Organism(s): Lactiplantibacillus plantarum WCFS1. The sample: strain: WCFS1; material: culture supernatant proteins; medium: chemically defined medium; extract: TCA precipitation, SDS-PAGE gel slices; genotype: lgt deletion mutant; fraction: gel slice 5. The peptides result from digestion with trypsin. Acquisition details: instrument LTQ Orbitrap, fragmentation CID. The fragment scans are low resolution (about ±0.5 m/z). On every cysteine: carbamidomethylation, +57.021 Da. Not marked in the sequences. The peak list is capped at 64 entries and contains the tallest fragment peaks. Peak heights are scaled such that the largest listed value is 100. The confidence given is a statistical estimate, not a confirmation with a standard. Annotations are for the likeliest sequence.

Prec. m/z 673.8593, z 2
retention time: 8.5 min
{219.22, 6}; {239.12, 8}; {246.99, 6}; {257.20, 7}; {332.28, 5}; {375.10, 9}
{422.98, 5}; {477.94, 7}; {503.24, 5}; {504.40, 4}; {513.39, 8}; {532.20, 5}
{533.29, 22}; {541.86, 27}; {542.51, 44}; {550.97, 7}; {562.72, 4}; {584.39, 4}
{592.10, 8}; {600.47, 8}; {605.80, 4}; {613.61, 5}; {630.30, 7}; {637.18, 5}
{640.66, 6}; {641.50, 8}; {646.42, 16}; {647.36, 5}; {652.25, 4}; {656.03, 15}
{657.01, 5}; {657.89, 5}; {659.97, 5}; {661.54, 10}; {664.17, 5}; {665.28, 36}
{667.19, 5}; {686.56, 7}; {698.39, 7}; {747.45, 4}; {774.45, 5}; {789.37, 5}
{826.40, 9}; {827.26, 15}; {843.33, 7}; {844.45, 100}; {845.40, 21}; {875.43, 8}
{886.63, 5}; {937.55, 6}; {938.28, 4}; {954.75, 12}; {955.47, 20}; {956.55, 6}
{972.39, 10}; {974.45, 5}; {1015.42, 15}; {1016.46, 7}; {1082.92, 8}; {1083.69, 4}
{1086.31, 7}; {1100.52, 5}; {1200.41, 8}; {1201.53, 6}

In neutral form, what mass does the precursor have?
Using (m/z − 1.00728) × 2, the mass is 1345.704 Da.

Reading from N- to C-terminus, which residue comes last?
K, that is, lysine.

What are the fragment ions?
332.28 is y3; 532.20 is y5; 747.45 is y7; 844.45 is y8; 972.39 is y9; 1100.52 is y10; 246.99 is b2; 375.10 is b3; 503.24 is b4; 1015.42 is b9; 1200.41 is b11; 826.40 is y8-H2O; 827.26 is y8-NH3; 955.47 is y9-NH3; 541.86 is y10-H2O²⁺; 600.47 is y11²⁺ or b5; 845.40 is y8 iso1; 956.55 is y9-NH3 iso1; 1016.46 is b9 iso1; 1201.53 is b11 iso1

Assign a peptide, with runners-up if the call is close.
* FVQQPSKAEANK | 0.99